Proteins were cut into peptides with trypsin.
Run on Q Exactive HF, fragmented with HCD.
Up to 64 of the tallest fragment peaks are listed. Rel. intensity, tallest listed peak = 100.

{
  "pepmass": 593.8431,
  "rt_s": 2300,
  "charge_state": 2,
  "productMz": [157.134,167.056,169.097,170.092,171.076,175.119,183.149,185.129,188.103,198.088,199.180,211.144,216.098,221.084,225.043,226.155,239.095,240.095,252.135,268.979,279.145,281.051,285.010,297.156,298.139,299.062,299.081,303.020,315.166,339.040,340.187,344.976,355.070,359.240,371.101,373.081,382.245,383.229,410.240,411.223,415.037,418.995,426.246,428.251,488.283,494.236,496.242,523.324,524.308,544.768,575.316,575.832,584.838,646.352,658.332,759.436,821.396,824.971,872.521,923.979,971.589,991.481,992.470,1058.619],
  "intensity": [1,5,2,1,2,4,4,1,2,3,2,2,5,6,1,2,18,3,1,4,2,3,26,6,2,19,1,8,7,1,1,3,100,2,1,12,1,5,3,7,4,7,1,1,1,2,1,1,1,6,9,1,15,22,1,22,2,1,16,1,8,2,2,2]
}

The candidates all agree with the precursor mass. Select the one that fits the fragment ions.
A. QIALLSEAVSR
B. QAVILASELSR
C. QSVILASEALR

C, QSVILASEALR. b and y ions matched to peaks: 2 for A, 2 for B and 12 for C.

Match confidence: firm
Peak assignments: 175.119: y1, 188.103: a2, 198.088: b2-18, 216.098: b2, 297.156: b3-18, 298.139: b3-17, 315.166: b3, 359.240: y3, 410.240: b4-18, 411.223: b4-17, 428.251: b4, 488.283: y4, 523.324: b5-18, 524.308: b5-17, 575.316: y5, 584.838: p-18(2+), 646.352: y6, 759.436: y7, 872.521: y8, 971.589: y9, 1058.619: y10